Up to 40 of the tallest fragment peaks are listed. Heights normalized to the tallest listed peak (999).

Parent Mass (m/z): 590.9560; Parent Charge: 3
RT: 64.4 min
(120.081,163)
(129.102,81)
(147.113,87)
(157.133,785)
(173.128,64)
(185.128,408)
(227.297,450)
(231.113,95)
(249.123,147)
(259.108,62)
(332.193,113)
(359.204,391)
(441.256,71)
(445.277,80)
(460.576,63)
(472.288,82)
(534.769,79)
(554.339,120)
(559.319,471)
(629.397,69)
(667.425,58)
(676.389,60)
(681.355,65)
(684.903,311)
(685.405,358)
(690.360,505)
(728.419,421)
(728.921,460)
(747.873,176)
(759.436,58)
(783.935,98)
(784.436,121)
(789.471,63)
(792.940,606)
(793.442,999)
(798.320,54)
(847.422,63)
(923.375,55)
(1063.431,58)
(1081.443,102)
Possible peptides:
1. EFDPTITDASLSLPSR plus a sodium ion in place of a proton (+21.982 Da), site not determined: 0.40
Fragment assignments: 690.36 [y13 2+]; 559.32 [y5]; 359.20 [y3]; 747.87 [y14 2+]; 120.08 [imm. F]; 249.12 [a2]; 1081.44 [b10-H2O]; 472.29 [y4]; 534.77 [y10 2+]; 681.36 [y13-H2O 2+]; 460.58 [y13 3+]; 259.11 [b2-H2O]; 759.44 [y7]; 923.38 [b8-H2O]

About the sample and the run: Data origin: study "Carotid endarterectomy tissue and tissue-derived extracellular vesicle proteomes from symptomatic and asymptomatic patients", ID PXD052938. The sample analysed here came from Homo sapiens. Protease: trypsin. Mass spectrometer: Orbitrap Exploris 480. Fragmentation method: HCD.